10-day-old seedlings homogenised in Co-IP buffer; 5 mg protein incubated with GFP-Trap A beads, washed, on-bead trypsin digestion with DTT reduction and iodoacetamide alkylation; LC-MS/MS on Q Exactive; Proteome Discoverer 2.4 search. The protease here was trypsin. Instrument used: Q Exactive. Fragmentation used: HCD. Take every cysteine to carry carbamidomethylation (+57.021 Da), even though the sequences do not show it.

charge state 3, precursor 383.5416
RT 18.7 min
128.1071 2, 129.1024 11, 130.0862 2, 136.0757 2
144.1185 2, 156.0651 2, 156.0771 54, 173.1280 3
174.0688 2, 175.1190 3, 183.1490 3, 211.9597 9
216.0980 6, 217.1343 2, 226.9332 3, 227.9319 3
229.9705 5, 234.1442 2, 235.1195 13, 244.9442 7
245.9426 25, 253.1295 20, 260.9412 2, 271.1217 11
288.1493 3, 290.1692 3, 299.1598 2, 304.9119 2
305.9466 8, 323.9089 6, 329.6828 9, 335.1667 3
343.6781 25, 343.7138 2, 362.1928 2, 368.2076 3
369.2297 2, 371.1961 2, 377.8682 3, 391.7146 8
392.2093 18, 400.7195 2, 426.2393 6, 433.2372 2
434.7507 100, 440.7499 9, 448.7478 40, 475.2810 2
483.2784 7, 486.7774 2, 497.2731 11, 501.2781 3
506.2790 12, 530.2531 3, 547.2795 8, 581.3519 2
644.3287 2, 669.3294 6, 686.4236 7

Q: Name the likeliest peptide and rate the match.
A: MRQNRPIPH
P(correct): 0.99
Close rivals: none found

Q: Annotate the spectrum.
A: [(156.0771, "y1"), (235.1195, "y2-H2O"), (253.1295, "y2"), (271.1217, "b2-NH3"), (288.1493, "b2"), (335.1667, "b5-NH3++"), (343.6781, "b5++"), (368.2076, "internal-NRP"), (377.8682, "parent-NH3+++"), (392.2093, "b6++"), (448.7478, "b7++"), (497.2731, "b8++"), (530.2531, "b4"), (669.3294, "b5-NH3")]

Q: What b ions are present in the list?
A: b2, b4, b5, b6, b7 and b8.

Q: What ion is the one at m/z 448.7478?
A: Peak at m/z 448.7478, assigned b7++: the first 7 residues (MRQNRPI), charge 2+.